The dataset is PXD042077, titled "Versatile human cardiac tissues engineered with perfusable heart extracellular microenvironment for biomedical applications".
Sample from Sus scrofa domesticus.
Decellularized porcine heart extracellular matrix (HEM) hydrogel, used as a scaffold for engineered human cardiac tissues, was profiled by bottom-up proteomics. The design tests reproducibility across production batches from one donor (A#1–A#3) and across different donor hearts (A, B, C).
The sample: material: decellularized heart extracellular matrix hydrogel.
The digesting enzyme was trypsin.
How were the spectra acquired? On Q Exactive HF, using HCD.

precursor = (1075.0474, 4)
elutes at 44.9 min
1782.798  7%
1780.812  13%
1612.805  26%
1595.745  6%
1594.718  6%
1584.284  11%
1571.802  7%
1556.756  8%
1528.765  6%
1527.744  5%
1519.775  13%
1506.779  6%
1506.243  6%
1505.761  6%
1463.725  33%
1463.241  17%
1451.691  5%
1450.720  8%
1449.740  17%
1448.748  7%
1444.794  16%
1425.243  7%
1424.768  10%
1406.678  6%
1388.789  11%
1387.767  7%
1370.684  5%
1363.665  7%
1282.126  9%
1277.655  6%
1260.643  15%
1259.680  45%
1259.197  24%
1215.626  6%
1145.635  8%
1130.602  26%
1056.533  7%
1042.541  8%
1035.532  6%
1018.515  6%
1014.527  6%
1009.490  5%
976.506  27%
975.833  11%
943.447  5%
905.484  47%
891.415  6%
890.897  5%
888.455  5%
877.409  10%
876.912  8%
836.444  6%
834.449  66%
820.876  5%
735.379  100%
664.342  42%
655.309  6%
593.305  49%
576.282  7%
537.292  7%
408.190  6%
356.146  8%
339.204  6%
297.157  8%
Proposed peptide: LPEEWSQWLSH(+57.02)SGWPGYVRPLPPPAIEGPAAVAAPAYSR [speculative, 35%]
Precursor neutral mass: 4296.160 Da
Marked peaks:
1782.798  7% (?)
1780.812  13% (b14)
1612.805  26% (b28 2+)
1595.745  6% (?)
1594.718  6% (b13)
1584.284  11% (b27 2+)
1571.802  7% (?)
1556.756  8% (?)
1528.765  6% (?)
1527.744  5% (?)
1519.775  13% (b26 2+)
1506.779  6% (?)
1506.243  6% (?)
1505.761  6% (?)
1463.725  33% (?)
1463.241  17% (b25 2+)
1451.691  5% (?)
1450.720  8% (?)
1449.740  17% (?)
1448.748  7% (?)
1444.794  16% (?)
1425.243  7% (?)
1424.768  10% (?)
1406.678  6% (?)
1388.789  11% (?)
1387.767  7% (?)
1370.684  5% (b23-NH3 2+)
1363.665  7% (?)
1282.126  9% (b21 2+)
1277.655  6% (?)
1260.643  15% (?)
1259.680  45% (?)
1259.197  24% (y25 2+)
1215.626  6% (?)
1145.635  8% (?)
1130.602  26% (y12)
1056.533  7% (b27 3+)
1042.541  8% (?)
1035.532  6% (?)
1018.515  6% (?)
1014.527  6% (y29 3+)
1009.490  5% (?)
976.506  27% (?)
975.833  11% (b25 3+)
943.447  5% (?)
905.484  47% (y9)
891.415  6% (?)
890.897  5% (b14 2+)
888.455  5% (y9-NH3)
877.409  10% (?)
876.912  8% (?)
836.444  6% (?)
834.449  66% (y8)
820.876  5% (?)
735.379  100% (y7)
664.342  42% (y6)
655.309  6% (b5)
593.305  49% (y5)
576.282  7% (y5-NH3)
537.292  7% (y11 2+)
408.190  6% (y3-NH3)
356.146  8% (int. PEE)
339.204  6% (int. PAAV)
297.157  8% (y5 2+)